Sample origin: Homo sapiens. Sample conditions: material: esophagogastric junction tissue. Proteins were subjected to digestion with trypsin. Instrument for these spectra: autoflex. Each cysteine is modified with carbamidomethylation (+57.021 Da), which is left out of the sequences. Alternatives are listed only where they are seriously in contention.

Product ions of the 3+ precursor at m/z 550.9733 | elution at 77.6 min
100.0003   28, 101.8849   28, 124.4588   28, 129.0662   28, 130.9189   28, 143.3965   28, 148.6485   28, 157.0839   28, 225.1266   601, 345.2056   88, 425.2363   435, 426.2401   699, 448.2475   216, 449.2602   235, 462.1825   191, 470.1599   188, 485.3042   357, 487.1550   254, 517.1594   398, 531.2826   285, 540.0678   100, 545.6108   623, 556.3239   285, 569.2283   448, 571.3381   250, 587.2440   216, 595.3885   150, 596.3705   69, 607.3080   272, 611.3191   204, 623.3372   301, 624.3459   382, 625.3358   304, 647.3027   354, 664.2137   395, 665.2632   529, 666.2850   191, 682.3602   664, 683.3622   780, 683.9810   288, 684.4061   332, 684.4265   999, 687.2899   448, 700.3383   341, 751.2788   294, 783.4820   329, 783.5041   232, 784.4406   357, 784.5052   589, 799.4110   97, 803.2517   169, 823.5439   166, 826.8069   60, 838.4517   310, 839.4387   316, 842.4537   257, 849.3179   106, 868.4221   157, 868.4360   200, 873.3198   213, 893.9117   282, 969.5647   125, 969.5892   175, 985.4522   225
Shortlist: {"VAPVEWRKGPENLR": "high, 85%"}
Monoisotopic mass: 1649.9002 Da | Precursor mass error: -1.3 ppm | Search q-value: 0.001 | Protein: Obscurin (OBSCN, Q5VST9) | Taxon: Homo sapiens | Neutral mass: 1649.898 Da
Peak annotations: 531.28 y4 | 969.56 y8 | 682.36 b6 | 838.45 b7 | 625.34 b11 2+ | 611.32 y5-NH3 | 683.36 y11-H2O 2+